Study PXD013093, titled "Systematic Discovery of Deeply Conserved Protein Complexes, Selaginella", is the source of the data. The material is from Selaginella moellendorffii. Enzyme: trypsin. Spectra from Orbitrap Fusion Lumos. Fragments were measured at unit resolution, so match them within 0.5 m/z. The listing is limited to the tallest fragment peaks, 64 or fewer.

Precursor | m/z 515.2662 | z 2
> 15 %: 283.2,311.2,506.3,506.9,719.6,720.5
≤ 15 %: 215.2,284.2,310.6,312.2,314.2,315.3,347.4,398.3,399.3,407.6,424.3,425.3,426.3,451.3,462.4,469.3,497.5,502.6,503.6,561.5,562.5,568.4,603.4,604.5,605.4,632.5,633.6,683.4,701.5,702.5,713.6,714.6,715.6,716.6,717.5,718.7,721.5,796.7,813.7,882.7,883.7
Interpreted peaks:
  283.2 a2
  311.2 b2
  347.4 y3
  398.3 b3
  399.3 b3 iso1
  451.3 b4-H2O
  462.4 y4
  506.3 p-H2O++
  561.5 y5
  562.5 y5 iso1
  632.5 y6
  633.6 y6 iso1
  683.4 b6
  701.5 y7-H2O
  719.6 y7
  720.5 y7 iso1
  882.7 y8
Suggested sequence: FYSAVDISK
Posterior probability: 99%
Molecular formula: C48H72N10O15 | Calculated mass: 1028.5179 Da | Error: -0.0 ppm | Intensity explained: 69% | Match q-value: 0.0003 | Observed mass: 1028.518 Da